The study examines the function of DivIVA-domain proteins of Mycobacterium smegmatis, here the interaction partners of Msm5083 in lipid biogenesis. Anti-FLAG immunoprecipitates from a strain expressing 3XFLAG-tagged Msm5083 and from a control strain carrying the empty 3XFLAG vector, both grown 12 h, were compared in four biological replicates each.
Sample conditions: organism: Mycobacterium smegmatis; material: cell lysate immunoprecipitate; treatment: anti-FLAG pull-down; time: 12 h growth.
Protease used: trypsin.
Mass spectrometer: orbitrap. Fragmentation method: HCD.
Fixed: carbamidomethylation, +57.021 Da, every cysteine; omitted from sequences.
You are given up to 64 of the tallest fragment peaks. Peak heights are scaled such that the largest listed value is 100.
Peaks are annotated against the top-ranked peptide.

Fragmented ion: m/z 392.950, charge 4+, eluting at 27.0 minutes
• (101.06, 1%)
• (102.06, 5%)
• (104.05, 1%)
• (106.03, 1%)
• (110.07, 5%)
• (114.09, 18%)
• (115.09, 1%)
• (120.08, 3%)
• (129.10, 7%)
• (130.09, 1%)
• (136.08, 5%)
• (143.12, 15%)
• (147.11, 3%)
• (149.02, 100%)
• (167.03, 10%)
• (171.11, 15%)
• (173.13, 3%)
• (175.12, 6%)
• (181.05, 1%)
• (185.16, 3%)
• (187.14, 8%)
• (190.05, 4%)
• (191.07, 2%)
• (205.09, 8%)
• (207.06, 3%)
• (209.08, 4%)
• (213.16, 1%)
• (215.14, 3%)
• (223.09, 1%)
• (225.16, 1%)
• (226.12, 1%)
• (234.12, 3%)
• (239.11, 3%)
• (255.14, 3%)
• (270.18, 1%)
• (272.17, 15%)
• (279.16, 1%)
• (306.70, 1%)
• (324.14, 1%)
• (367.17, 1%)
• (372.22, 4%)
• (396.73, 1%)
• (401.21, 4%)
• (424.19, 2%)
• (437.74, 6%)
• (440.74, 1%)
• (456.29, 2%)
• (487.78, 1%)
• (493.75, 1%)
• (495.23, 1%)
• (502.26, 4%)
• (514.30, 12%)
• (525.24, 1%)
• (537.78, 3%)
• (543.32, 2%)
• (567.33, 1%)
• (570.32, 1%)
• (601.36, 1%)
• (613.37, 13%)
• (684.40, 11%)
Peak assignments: Imm-E 102.06 | Imm-M 104.05 | Imm-H 110.07 | y1 175.12 | b2 239.11 | y5++ 306.70 | b3 367.17 | y6++ 372.22 | b4 424.19 | y7++ 437.74 | y4 456.29 | y8-NH3++ 493.75 | b5 495.23 | y8++ 502.26 | y9++ 537.78
Sequences that fit:
1. THQGAAEMMRPIAR (confidence 90%)
Mods: none
Molecular formula: C64H109N23O19S2
Share of listed intensity explained: 13%
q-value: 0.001
Neutral mass: 1567.771 Da
Residues whose order the peaks leave open: T1-H2, P11-A13